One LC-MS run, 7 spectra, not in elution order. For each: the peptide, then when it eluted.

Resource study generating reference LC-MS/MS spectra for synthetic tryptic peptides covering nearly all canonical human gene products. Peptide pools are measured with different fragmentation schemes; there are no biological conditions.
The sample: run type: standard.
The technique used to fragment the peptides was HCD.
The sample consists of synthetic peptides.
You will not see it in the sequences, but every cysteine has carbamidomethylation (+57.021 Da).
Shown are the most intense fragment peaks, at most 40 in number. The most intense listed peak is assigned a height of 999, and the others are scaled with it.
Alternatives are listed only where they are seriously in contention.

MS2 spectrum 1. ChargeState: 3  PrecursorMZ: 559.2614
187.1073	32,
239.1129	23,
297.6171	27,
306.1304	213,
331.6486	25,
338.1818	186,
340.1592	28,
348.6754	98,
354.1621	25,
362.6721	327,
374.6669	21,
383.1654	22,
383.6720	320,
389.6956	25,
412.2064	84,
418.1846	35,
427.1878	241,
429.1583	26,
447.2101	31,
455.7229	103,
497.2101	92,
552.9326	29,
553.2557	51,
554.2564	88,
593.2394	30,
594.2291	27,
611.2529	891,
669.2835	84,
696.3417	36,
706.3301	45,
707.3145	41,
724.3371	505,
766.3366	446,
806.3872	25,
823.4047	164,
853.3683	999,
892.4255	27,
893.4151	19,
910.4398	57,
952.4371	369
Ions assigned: 338.18 = y2; 554.26 = y4; 669.28 = y5; 766.34 = y6; 383.67 = y6²⁺; 853.37 = y7; 427.19 = y7²⁺; 952.44 = y8; 239.11 = b2; 383.17 = b4; 497.21 = b5; 611.25 = b6; 306.13 = b6²⁺; 724.34 = b7; 362.67 = b7²⁺; 823.40 = b8; 412.21 = b8²⁺; 910.44 = b9; 455.72 = b9²⁺; 374.67 = y6-H2O²⁺; 418.18 = y7-H2O²⁺; 593.24 = b6-H2O; 594.23 = b6-NH3; 297.62 = b6-NH3²⁺; 706.33 = b7-H2O; 707.31 = b7-NH3; 354.16 = b7-NH3²⁺; 892.43 = b9-H2O; 893.42 = b9-NH3; 447.21 = b9-NH3²⁺; 696.34 = a7; 553.26 = precursor-H2O³⁺; 187.11 = VS internal; 429.16 = PDTD internal
Hits:
  HTSGNNLVSPDTDYR (confidence 0.99)
tR = 23.5 min

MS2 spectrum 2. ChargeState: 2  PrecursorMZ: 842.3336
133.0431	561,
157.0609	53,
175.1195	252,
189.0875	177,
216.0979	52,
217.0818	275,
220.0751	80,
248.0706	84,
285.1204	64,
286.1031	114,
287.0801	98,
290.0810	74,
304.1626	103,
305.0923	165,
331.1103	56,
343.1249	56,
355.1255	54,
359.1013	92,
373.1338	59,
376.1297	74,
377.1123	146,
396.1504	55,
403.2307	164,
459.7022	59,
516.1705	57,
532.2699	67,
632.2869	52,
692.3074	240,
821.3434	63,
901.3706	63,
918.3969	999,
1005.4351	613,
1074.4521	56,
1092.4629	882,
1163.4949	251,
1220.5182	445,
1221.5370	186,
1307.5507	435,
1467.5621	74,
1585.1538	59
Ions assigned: 175.12 = y1; 304.16 = y2; 403.23 = y3; 532.27 = y4; 692.31 = y5; 821.34 = y6; 918.40 = y7; 459.70 = y7²⁺; 1005.44 = y8; 1092.46 = y9; 1163.49 = y10; 1220.52 = y11; 1307.55 = y12; 1467.56 = y13; 217.08 = b2; 377.11 = b3; 901.37 = y7-NH3; 1074.45 = y9-H2O; 359.10 = b3-H2O; 189.09 = a2; 216.10 = SGA internal; 220.08 = CS-CO internal; 248.07 = CS internal; 287.08 = CSG-H2O internal; 290.08 = EC internal; 305.09 = CSG internal; 376.13 = CSGA internal; 133.04 = imm. C(cam)
Hits:
  SECSGASSPECEVER (confidence 0.99)
tR = 19.4 min

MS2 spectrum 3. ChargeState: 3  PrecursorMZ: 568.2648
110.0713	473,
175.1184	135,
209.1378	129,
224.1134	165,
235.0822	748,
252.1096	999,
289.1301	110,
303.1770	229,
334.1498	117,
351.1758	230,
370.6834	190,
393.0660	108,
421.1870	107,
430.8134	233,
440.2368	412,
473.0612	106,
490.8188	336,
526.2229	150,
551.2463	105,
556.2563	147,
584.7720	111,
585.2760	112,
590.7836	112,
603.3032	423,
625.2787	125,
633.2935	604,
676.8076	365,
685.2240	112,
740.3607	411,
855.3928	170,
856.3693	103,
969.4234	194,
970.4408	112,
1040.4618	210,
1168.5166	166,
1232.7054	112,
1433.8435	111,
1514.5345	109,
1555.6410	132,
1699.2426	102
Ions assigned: 175.12 = y1; 303.18 = y2; 440.24 = y3; 603.30 = y4; 740.36 = y5; 370.68 = y5²⁺; 855.39 = y6; 969.42 = y7; 1040.46 = y8; 556.26 = y9²⁺; 1168.52 = y10; 584.77 = y10²⁺; 633.29 = y11²⁺; 676.81 = y12²⁺; 252.11 = b2; 351.18 = b3; 235.08 = b2-NH3; 334.15 = b3-NH3; 421.19 = b4-NH3; 224.11 = a2; 526.22 = PGAAND internal; 110.07 = imm. H; 585.28 = y10²⁺+i
Hits:
  NHVSPGAANDHYHQR (confidence 0.99)
tR = 10.1 min

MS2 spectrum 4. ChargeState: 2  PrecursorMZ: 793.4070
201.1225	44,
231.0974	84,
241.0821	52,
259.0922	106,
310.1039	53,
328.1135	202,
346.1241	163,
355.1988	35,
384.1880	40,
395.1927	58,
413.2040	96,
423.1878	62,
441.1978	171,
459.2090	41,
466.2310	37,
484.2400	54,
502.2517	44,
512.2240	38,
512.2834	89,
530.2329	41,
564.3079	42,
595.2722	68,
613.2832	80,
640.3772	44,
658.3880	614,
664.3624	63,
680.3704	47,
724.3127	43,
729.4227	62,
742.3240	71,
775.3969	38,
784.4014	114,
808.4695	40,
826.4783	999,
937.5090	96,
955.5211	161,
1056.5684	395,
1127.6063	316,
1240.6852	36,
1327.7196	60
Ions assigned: 658.39 = y6; 729.42 = y7; 826.48 = y8; 955.52 = y9; 1056.57 = y10; 1127.61 = y11; 564.31 = y11²⁺; 1240.69 = y12; 1327.72 = y13; 664.36 = y13²⁺; 259.09 = b2; 346.12 = b3; 459.21 = b4; 640.38 = y6-H2O; 808.47 = y8-H2O; 937.51 = y9-H2O; 241.08 = b2-H2O; 328.11 = b3-H2O; 441.20 = b4-H2O; 613.28 = b6-H2O; 742.32 = b7-H2O; 231.10 = a2; 784.40 = precursor-H2O²⁺; 201.12 = SL internal; 384.19 = PGTQ internal; 395.19 = EPAP internal; 512.28 = PGTQK internal
Hits:
  EESLATEPAPGTQKK (confidence 0.99)
tR = 18.3 min

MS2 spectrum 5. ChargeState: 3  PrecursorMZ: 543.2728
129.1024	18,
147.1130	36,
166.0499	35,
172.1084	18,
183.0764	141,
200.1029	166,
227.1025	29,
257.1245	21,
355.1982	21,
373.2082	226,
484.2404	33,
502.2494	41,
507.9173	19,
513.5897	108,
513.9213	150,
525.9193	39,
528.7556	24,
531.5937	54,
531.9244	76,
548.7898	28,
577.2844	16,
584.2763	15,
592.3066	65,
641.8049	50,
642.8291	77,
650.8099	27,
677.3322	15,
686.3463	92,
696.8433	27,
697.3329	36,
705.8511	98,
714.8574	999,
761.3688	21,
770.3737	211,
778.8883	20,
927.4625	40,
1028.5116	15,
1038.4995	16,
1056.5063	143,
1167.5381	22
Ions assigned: 147.11 = y1; 373.21 = y3; 502.25 = y4; 548.79 = y9²⁺; 592.31 = y10²⁺; 642.83 = y11²⁺; 686.35 = y12²⁺; 714.86 = y13²⁺; 778.89 = y14²⁺; 200.10 = b2; 257.12 = b3; 129.10 = y1-H2O; 355.20 = y3-H2O; 484.24 = y4-H2O; 705.85 = y13-H2O²⁺; 770.37 = y14-NH3²⁺; 183.08 = b2-NH3; 172.11 = a2; 227.10 = EP internal
Hits:
  AQGSTSSTRLHEPEK (confidence 0.99)
tR = 12.2 min

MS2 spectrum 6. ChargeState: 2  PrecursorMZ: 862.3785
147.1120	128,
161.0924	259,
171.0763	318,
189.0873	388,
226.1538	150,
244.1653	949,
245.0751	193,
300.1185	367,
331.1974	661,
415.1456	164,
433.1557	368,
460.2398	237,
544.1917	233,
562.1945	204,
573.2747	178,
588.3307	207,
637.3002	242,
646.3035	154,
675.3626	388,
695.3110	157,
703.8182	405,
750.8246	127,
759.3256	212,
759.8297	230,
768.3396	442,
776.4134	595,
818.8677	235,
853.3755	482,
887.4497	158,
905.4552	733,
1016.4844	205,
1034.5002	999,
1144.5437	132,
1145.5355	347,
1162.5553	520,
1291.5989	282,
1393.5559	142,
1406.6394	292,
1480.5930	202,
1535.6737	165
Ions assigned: 147.11 = y1; 244.17 = y2; 331.20 = y3; 460.24 = y4; 588.33 = y5; 675.36 = y6; 776.41 = y7; 905.46 = y8; 1034.50 = y9; 1162.56 = y10; 1291.60 = y11; 646.30 = y11²⁺; 1406.64 = y12; 703.82 = y12²⁺; 1535.67 = y13; 768.34 = y13²⁺; 818.87 = y14²⁺; 189.09 = b2; 433.16 = b4; 562.19 = b5; 1393.56 = b12; 1480.59 = b13; 226.15 = y2-H2O; 887.45 = y8-H2O; 1016.48 = y9-H2O; 1144.54 = y10-H2O; 1145.54 = y10-NH3; 573.27 = y10-NH3²⁺; 637.30 = y11-H2O²⁺; 695.31 = y12-NH3²⁺; 759.33 = y13-H2O²⁺; 759.83 = y13-NH3²⁺; 171.08 = b2-H2O; 300.12 = b3-H2O; 415.15 = b4-H2O; 544.19 = b5-H2O; 161.09 = a2; 853.38 = precursor-H2O²⁺; 245.08 = ED internal
Hits:
  STEDEQEETSKESPK (confidence 0.99)
tR = 11.7 min

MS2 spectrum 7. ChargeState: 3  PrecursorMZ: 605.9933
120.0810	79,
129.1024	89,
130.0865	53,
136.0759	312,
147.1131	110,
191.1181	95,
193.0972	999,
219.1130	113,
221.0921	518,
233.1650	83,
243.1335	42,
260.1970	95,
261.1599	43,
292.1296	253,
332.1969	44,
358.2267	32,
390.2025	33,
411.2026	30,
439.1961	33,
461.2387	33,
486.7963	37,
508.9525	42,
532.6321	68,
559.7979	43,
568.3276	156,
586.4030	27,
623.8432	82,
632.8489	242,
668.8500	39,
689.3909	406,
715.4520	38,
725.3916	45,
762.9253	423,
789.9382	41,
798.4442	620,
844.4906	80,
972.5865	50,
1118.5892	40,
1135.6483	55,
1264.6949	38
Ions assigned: 147.11 = y1; 260.20 = y2; 586.40 = y5; 715.45 = y6; 358.23 = y6²⁺; 844.49 = y7; 972.59 = y8; 486.80 = y8²⁺; 1135.65 = y9; 568.33 = y9²⁺; 1264.69 = y10; 632.85 = y10²⁺; 689.39 = y11²⁺; 762.93 = y12²⁺; 508.95 = y12³⁺; 798.44 = y13²⁺; 532.63 = y13³⁺; 221.09 = b2; 292.13 = b3; 439.20 = b4; 129.10 = y1-H2O; 130.09 = y1-NH3; 623.84 = y10-H2O²⁺; 789.94 = y13-NH3²⁺; 193.10 = a2; 411.20 = a4; 191.12 = AF-CO internal; 219.11 = AF internal; 233.17 = FI-CO internal; 243.13 = IE internal; 261.16 = FI internal; 332.20 = AFI internal; 390.20 = FIE internal; 461.24 = AFIE internal; 120.08 = imm. F; 136.08 = imm. Y
Hits:
  GYAFIEYKEERAVIK (confidence 0.99)
tR = 32.3 min